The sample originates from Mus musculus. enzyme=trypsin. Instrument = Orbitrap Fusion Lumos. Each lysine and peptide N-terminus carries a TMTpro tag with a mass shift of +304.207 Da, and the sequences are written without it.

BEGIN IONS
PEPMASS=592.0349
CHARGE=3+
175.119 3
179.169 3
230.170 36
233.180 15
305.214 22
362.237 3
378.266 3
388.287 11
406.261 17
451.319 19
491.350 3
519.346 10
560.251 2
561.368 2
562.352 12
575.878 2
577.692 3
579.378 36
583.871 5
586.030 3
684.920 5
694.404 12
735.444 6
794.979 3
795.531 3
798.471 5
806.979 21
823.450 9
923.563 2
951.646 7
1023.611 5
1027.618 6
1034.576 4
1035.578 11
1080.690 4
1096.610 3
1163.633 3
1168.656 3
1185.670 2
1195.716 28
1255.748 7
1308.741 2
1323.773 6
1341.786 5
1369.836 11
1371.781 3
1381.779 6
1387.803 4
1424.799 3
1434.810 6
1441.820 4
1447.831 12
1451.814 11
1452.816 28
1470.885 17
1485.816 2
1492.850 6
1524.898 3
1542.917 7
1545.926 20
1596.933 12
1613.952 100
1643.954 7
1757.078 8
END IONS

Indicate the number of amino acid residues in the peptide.
Residues: 7.

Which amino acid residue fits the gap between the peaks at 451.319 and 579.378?
The gap comes to 128.059. The residue that fits is glutamine (Q), residue mass 128.059.

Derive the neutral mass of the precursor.
1773.083 Da, from (m/z − 1.00728) × 3.

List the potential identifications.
{"TIKEDQK": "99%"}

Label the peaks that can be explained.
305.21  intact tag
378.27  a1+
406.26  b1+
451.32  y1+
491.35  a2+
519.35  b2+
561.37  y2-H2O+
562.35  y2-NH3+
579.38  y2+
586.03  precursor-H2O+++
684.92  y6++
694.40  y3+
823.45  y4+
951.65  b3+
1080.69  b4+
1195.72  b5+
1255.75  y5+
1323.77  b6+

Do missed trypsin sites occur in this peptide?
Count: 1. Location: after K3.

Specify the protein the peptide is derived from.
Apoptosis-inducing factor 1, mitochondrial (Aifm1, Q9Z0X1), residues 86 to 92.

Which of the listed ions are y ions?
y1, y2, y3, y4, y5 and y6.

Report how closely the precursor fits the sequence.
Expected m/z 592.0345; deviation +0.6 ppm.